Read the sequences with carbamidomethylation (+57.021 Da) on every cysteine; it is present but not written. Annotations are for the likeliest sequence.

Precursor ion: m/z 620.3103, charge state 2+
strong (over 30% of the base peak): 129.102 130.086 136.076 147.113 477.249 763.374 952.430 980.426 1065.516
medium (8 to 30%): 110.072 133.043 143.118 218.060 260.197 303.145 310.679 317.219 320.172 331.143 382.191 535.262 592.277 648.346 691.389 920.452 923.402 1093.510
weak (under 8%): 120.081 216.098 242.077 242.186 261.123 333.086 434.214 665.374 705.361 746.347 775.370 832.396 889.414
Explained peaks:
  129.102 y1-H2O+
  130.086 y1-NH3+
  133.043 imm. C(cam)
  136.076 imm. Y
  147.113 y1+
  216.098 internal NT
  218.060 internal CG
  242.186 y2-H2O+
  260.197 y2+
  303.145 b2-NH3+
  317.219 y3+
  320.172 b2+
  331.143 internal CGL
  333.086 internal DCG
  382.191 b6++
  434.214 b3+
  477.249 y4+
  535.262 b4+
  592.277 y5+
  648.346 b5+
  705.361 y6+
  746.347 b6-NH3+
  763.374 b6+
  920.452 y8+
  923.402 b7+
  952.430 a8+
  980.426 b8+
  1065.516 a9+
  1093.510 b9+
Candidate: YRNTLDCGLK
Probability correct: 99%
Chemical formula: C52H86N16O17S; Monoisotopic mass: 1238.6078 Da; Share of listed intensity explained: 90%; Protein match: Tricarboxylate transport protein, mitochondrial (Slc25a1, Q8JZU2); Precursor neutral mass: 1238.606 Da

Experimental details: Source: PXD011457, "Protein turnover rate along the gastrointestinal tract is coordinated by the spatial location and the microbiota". The sample comes from Mus musculus. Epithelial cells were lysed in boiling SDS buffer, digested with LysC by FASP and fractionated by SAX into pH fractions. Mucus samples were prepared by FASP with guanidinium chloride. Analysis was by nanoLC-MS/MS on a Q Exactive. Sample details: fraction: SAX fraction pH 11. For these spectra the fragmentation method was HCD.